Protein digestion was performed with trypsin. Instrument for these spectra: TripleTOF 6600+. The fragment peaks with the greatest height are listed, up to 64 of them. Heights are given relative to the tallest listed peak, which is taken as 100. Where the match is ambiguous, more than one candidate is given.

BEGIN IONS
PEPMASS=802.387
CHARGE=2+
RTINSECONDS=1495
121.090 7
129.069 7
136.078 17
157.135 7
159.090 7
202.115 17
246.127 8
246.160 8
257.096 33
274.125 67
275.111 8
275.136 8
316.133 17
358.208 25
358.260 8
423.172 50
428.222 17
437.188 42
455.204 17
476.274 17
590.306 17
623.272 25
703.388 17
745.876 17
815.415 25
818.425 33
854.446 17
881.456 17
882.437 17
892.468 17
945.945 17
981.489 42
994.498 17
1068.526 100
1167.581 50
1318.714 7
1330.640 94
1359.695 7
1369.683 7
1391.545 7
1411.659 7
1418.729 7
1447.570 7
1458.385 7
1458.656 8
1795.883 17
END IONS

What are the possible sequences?
#1 LC(cam)YVSYDLNLDTK - 99%

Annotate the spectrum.
ion	m/z
y4	476.274
y5	590.306
y6	703.388
y7	818.425
y8	981.489
y9	1068.526
y10	1167.581
y11	1330.640
b2	274.125
b3	437.188
a2	246.127
int C(cam)YV	423.172
Imm-Y	136.078

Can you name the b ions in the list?
b2 and b3.

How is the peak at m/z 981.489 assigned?
At m/z 981.489 the ion is y8, which denotes the last 8 residues (YDLNLDTK), charge 1+.

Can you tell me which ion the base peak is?
It is y9 at m/z 1068.526: the last 9 residues (SYDLNLDTK), charge 1+.

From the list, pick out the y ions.
y4, y5, y6, y7, y8, y9, y10 and y11.